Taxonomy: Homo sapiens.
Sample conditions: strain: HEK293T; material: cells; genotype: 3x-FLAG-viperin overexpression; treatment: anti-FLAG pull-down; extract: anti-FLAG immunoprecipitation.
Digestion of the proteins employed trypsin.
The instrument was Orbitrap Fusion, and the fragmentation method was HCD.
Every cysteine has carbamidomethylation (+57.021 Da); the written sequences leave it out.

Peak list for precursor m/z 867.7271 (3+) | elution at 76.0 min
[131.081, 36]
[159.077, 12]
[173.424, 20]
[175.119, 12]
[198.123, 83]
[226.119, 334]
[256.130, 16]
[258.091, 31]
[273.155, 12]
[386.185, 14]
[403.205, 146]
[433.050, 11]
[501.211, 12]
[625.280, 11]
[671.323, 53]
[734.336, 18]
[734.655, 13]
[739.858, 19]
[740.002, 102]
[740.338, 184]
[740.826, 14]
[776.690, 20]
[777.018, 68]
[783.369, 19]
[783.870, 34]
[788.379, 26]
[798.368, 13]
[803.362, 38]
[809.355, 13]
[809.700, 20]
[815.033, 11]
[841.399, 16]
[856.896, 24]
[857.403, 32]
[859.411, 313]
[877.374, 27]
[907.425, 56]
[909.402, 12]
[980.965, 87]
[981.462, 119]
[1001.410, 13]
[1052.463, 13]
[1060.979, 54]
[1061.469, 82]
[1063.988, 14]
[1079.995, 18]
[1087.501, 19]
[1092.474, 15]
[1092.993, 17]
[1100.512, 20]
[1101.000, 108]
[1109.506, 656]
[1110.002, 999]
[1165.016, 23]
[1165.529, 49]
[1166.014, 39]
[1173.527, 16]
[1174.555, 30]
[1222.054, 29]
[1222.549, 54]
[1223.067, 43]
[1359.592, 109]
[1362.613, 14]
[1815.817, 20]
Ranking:
#1 SAPQPCFTFSHPNRDPMIDNNR [high]
Modified residues: only the fixed ones
Calculated mass: 2600.1649 Da
Matched intensity: 66%
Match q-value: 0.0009
Protein: Protein arginine N-methyltransferase 5 (PRMT5, O14744)
Protein's organism: Homo sapiens
Neutral mass: 2600.159 Da
Order not fixed by the main ion series: S1-A2, P12-D15, P16-D19
Assigned peaks: 175.119 [y1] | 403.205 [y3] | 859.411 [y7] | 671.323 [y11++] | 739.858 [y12++] | 783.369 [y13++] | 856.896 [y14++] | 907.425 [y15++] | 980.965 [y16++] | 1060.979 [y17++] | 1109.506 [y18++] | 1173.527 [y19++] | 1222.054 [y20++] | 159.077 [b2] | 256.130 [b3] | 386.185 [y3-NH3] | 501.211 [y4-NH3] | 841.399 [y7-H2O] | 1052.463 [y17-NH3++] | 1100.512 [y18-H2O++] | 1101.000 [y18-NH3++] | 1165.016 [y19-NH3++] | 131.081 [a2] | 783.870 [y13++ M+1] | 857.403 [y14++ M+1] | 981.462 [y16++ M+1] | 1110.002 [y18++ M+1] | 1222.549 [y20++ M+1]